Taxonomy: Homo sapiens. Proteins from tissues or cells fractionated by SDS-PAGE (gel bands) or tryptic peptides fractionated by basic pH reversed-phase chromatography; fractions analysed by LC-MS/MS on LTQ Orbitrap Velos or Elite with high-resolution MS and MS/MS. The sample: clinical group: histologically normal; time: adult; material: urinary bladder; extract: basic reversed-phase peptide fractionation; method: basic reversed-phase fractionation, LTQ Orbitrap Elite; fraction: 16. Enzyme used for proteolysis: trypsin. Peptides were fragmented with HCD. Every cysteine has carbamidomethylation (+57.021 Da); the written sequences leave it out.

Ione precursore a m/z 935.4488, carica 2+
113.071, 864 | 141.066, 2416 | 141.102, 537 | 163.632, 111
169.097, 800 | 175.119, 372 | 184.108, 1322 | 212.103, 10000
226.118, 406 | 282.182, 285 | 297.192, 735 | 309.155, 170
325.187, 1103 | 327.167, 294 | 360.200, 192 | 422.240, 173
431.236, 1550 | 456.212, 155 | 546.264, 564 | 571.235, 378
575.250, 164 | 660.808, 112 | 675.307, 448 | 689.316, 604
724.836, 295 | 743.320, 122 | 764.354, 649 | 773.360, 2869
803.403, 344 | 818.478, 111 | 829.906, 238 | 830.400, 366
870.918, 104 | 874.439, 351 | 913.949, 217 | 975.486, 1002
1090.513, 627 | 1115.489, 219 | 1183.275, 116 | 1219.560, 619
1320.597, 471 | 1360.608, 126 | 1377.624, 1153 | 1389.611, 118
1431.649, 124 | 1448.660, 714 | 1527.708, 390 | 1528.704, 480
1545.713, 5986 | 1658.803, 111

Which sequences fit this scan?
[Carbamyl]-PALPAGTEDTAKEDAANR
Estimated confidence: very high, 99%

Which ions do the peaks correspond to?
175.12 -> y1 | 360.20 -> y3 | 431.24 -> y4 | 546.26 -> y5 | 675.31 -> y6 | 803.40 -> y7 | 874.44 -> y8 | 975.49 -> y9 | 1090.51 -> y10 | 1219.56 -> y11 | 1320.60 -> y12 | 660.81 -> y12²⁺ | 1377.62 -> y13 | 689.32 -> y13²⁺ | 1448.66 -> y14 | 724.84 -> y14²⁺ | 1545.71 -> y15 | 773.36 -> y15²⁺ | 1658.80 -> y16 | 829.91 -> y16²⁺ | 141.07 -> b1 | 212.10 -> b2 | 325.19 -> b3 | 422.24 -> b4 | 1360.61 -> y13-NH3 | 1527.71 -> y15-H2O | 764.35 -> y15-H2O²⁺ | 113.07 -> a1 | 184.11 -> a2 | 297.19 -> a3 | 141.10 -> internal PA-CO | 169.10 -> internal PA | 226.12 -> internal PAG | 282.18 -> internal ALP | 327.17 -> internal PAGT | 456.21 -> internal PAGTE | 571.24 -> internal PAGTED | 830.40 -> y16²⁺ M+1 | 1528.70 -> y15-H2O M+1

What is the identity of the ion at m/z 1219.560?
m/z 1219.560 represents y11, namely the last 11 residues (EDTAKEDAANR), charge 1+.